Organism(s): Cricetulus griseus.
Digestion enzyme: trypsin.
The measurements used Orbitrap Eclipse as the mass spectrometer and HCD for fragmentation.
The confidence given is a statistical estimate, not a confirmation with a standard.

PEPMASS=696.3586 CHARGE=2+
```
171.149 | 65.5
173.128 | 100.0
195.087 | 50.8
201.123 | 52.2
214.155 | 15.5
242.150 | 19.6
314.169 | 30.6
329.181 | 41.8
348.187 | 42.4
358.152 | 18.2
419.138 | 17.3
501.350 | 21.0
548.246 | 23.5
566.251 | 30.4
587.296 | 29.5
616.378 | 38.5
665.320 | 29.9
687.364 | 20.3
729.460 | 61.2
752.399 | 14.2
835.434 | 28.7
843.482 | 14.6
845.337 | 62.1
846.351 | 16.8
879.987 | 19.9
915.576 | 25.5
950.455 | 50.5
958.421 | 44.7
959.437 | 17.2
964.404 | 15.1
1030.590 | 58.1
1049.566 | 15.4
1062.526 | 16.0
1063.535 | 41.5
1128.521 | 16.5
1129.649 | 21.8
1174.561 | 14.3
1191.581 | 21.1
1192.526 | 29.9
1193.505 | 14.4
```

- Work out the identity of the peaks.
  348.187 y4
566.251 y5
665.320 y6
835.434 y8
950.455 y9
1063.535 y10
1191.581 y11
201.123 b2
329.181 b3
548.246 y5-18
1174.561 y11-17
587.296 y11-18^2+
173.128 a2
687.364 precursor-18^2+
214.155 internal-IQ-28
242.150 internal-IQ

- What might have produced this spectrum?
    SIQLDGLVW[Dioxidation]GGSK, 90%

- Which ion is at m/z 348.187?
  m/z 348.187 corresponds to y4, i.e. the last 4 residues (GGSK), charge 1+.